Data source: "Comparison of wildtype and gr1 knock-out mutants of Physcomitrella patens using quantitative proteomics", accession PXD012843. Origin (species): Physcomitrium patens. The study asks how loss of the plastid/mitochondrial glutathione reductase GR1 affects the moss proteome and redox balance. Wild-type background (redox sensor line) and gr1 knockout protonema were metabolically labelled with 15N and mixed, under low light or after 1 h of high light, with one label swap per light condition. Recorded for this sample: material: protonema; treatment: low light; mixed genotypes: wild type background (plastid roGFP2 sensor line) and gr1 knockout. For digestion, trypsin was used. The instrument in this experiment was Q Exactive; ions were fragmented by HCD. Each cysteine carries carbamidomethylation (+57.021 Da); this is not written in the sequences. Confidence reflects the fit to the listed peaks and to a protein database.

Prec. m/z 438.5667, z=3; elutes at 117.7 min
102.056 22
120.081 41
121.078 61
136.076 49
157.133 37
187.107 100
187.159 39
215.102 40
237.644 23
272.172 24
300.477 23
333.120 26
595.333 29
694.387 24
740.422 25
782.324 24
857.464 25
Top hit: DVIEYVVSHPR, 99%
Chemical formula: C59H92N16O18 | Error: +0.5 ppm | Explained intensity: 47% | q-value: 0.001 | Source protein: Acyl carrier protein (LOC112276321, A9SPQ9) | Residues: 117-127 | Observed mass: 1312.678 Da
Peak assignments: 102.06 immonium E; 136.08 immonium Y; 187.11 a2; 215.10 b2; 272.17 y2; 595.33 y5; 857.46 y7